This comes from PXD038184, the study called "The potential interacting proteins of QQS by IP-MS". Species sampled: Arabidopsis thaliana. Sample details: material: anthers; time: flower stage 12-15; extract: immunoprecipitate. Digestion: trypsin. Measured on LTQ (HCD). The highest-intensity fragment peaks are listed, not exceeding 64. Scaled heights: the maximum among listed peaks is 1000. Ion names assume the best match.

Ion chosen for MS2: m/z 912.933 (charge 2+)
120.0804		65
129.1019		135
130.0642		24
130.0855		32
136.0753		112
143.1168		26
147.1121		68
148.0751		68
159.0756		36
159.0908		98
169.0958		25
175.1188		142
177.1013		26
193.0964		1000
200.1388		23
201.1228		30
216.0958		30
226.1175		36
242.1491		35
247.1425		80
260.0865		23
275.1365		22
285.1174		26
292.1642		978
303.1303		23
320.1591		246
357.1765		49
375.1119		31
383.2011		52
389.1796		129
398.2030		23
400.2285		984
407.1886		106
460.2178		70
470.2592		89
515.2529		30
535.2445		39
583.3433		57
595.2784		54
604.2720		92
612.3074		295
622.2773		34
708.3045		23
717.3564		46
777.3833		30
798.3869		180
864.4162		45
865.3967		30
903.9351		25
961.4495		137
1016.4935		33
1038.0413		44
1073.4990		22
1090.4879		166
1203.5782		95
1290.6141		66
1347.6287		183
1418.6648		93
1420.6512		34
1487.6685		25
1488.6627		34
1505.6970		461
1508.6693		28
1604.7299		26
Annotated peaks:
175.1188	y1 +R
400.2285	y3 +PQ
515.2529	y4 +D
612.3074	y5 +P
798.3869	y6 +W
961.4495	y7 +Y
1090.4879	y8 +E
1203.5782	y9 +I
1290.6141	y10 +S
1347.6287	y11 +G
1418.6648	y12 +A
1505.6970	y13 +S
320.1591	b2 +[+57.0215]-YV
407.1886	b3 +S
535.2445	b5 +AG
622.2773	b6 +S
864.4162	b8 +IE
383.2011	y3-NH3
595.2784	y5-NH3
1487.6685	y13-H2O
1488.6627	y13-NH3
389.1796	b3-H2O
460.2178	b4-H2O
604.2720	b6-H2O
717.3564	b7-H2O
193.0964	a1
292.1642	a2
903.9351	prec-H2O++
159.0756	internal SA
201.1228	internal SI
216.0958	internal SAG
226.1175	internal PQ
303.1303	internal SAGS
136.0753	immonium Y
159.0908	immonium W
Top candidate: [+57.0215]-YVSAGSIEYWPDPQR [about even]
Measured neutral mass: 1823.851 Da